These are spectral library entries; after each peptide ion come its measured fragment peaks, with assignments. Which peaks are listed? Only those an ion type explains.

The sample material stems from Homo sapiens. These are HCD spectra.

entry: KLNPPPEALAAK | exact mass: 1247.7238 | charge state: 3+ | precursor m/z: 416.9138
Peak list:
1) 129.1024|389 y1-H2O
2) 130.0864|81 y1-NH3
3) 147.1127|152 y1
4) 157.1337|53 AL-CO internal
5) 185.1285|63 AL internal
6) 201.1236|129 y2-NH3
7) 218.1500|142 y2
8) 227.1033|99 PE internal
9) 256.1657|75 ALA internal
10) 289.1872|279 y3
11) 298.1404|82 PEA internal
12) 338.2183|91 b3-H2O
13) 339.2021|231 b3-NH3
14) 356.2292|528 b3
15) 402.2710|205 y4
16) 421.2083|80 PPPE internal
17) 435.2699|152 b4-H2O
18) 436.2551|205 b4-NH3
19) 453.2821|999 b4
20) 473.3086|478 y5
21) 482.2620|50 PEALA internal
22) 533.3115|59 b5-NH3
23) 550.3347|283 b5
24) 553.2990|65 PEALAA internal
25) 584.3389|124 y6-H2O
26) 602.3504|298 y6
27) 699.4033|794 y7
28) 776.4264|84 b7
29) 796.4535|64 y8
30) 847.4683|43 b8
//
Confidence in the match: very high, 99%

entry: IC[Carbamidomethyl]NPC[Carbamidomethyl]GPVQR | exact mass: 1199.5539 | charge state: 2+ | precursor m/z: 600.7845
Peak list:
1) 133.0428|71 immonium C(cam)
2) 175.1186|134 y1
3) 246.1266|70 a2
4) 274.1212|283 b2
5) 275.0801|134 C[Carbamidomethyl]N internal
6) 303.1766|54 y2
7) 407.2045|186 y7 2+
8) 499.2978|78 y4
9) 556.3192|237 y5
10) 716.3496|133 y6
11) 796.3761|45 y7-NH3
12) 813.4017|999 y7
13) 910.4191|74 y8-NH3
14) 927.4443|496 y8
15) 1087.4736|68 y9
//
Confidence in the match: very high, 99%

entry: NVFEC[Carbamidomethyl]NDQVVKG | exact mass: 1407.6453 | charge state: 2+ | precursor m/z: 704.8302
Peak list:
1) 102.0556|18 immonium E
2) 120.0808|265 immonium F
3) 133.0431|22 immonium C(cam)
4) 186.1235|999 a2
5) 187.1087|81 y2-NH3
6) 204.1339|254 y2
7) 214.1186|331 b2
8) 249.1239|69 FE-CO internal
9) 277.1176|72 FE internal
10) 303.2028|94 y3
11) 358.1354|19 NDQ internal
12) 361.1873|96 b3
13) 390.1066|20 C[Carbamidomethyl]ND internal
14) 402.2704|22 y4
15) 513.2985|34 y5-NH3
16) 530.3282|62 y5
17) 645.3576|21 y6
18) 759.3953|63 y7
19) 919.4279|179 y8
20) 1030.4535|47 y9-H2O
21) 1048.4705|169 y9
22) 1178.5194|17 y10-NH3
23) 1195.5396|367 y10
//
Confidence in the match: very high, 99%

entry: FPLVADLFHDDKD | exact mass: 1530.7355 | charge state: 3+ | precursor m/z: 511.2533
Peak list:
1) 110.0719|220 immonium H
2) 120.0813|999 immonium F
3) 217.1344|141 a2
4) 245.1290|116 b2
5) 300.1557|75 ADL internal
6) 310.2126|78 PLV internal
7) 462.2296|141 y12 3+
8) 462.5646|144 y12 3+ isotope
9) 492.1937|74 y4
10) 538.2398|111 y9 2+
11) 587.7733|171 y10 2+
12) 629.2551|135 y5
13) 776.3199|81 y6
14) 1004.4307|81 y8
15) 1075.4729|223 y9
//
Confidence in the match: very high, 99%

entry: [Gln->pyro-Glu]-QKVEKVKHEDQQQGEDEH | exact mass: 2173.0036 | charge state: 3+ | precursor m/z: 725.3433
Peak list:
1) 156.0769|999 y1
2) 240.1347|355 b2
3) 267.1097|383 y2-H2O
4) 285.1200|429 y2
5) 321.1922|132 b3-H2O
6) 339.2032|229 b3
7) 400.1482|131 y3
8) 468.2459|175 b4
9) 471.7789|137 b8-H2O 2+
10) 545.3063|186 b9 2+
11) 586.2093|332 y5
12) 596.3409|170 b5
13) 602.8198|381 b10 2+
14) 666.8505|246 b11 2+
15) 676.2600|319 y11 2+
16) 695.4125|281 b6
17) 697.2422|215 y6-NH3
18) 719.3386|512 prec-H2O 3+
19) 719.6713|929 prec-NH3 3+
20) 730.8792|276 b12 2+
21) 740.3062|197 y12 2+
22) 789.8455|239 y13 2+
23) 794.9072|196 b13 2+
24) 825.3024|129 y7-NH3
25) 853.8901|242 y14 2+
26) 918.4098|262 y15 2+
27) 936.9385|144 b16-NH3 2+
28) 945.4533|709 b16 2+
29) 953.3655|165 y8-NH3
30) 967.9449|189 y16 2+
31) 1001.4638|225 b17-NH3 2+
32) 1009.9761|574 b17 2+
33) 1085.4119|152 y9
34) 1204.6355|129 b10
//
Confidence in the match: very high, 99%